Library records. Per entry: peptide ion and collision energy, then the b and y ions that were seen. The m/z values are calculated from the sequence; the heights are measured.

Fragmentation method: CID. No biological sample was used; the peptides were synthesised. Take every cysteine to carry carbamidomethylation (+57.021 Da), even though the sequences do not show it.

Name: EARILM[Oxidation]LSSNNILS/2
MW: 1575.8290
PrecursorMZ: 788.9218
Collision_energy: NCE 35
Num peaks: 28
332.218 5 y3
357.188 24 b3
422.241 1 b7^2+
446.261 6 y4
465.758 2 b8^2+
470.272 20 b4
509.273 2 b9^2+
560.304 8 y5
566.295 11 b10^2+
583.356 67 b5
623.316 242 b11^2+
647.336 67 y6
679.858 999 b12^2+
724.401 15 y13^2+
730.392 82 b6
734.368 65 y7
736.401 731 b13^2+
843.476 157 b7
847.452 44 y8
930.508 121 b8
994.487 42 y9
1017.540 26 b9
1107.571 14 y10
1131.583 36 b10
1220.656 12 y11
1245.626 40 b11
1358.710 67 b12
1376.757 1 y12

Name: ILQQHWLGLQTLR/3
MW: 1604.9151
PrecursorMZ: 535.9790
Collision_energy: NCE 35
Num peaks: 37
175.119 14 y1
195.129 1 y3^2+
227.175 120 b2
259.158 19 y4^2+
288.203 27 y2
310.679 6 b5^2+
315.700 31 y5^2+
344.211 26 y6^2+
355.234 35 b3
389.251 184 y3
400.753 14 y7^2+
403.719 80 b6^2+
460.261 189 b7^2+
483.293 11 b4
488.772 131 b8^2+
493.793 53 y8^2+
517.309 300 y4
545.314 87 b9^2+
562.322 85 y9^2+
609.343 73 b10^2+
620.352 25 b5
626.352 140 y10^2+
630.393 59 y5
659.867 22 b11^2+
687.415 454 y6
690.381 999 y11^2+
716.409 13 b12^2+
746.923 317 y12^2+
800.499 42 y7
806.431 60 b6
919.515 47 b7
976.536 66 b8
986.578 11 y8
1089.620 16 b9
1123.637 6 y9
1217.679 1 b10
1318.727 1 b11

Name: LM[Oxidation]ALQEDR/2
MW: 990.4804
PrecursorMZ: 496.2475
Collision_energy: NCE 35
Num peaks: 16
175.119 86 y1
261.127 214 b2
274.127 4 y4^2+
290.146 69 y2
332.164 169 b3
366.188 7 y6^2+
419.188 110 y3
439.705 173 y7^2+
445.248 100 b4
547.247 305 y4
573.307 51 b5
660.331 204 y5
702.349 43 b6
731.368 999 y6
817.376 37 b7
878.404 30 y7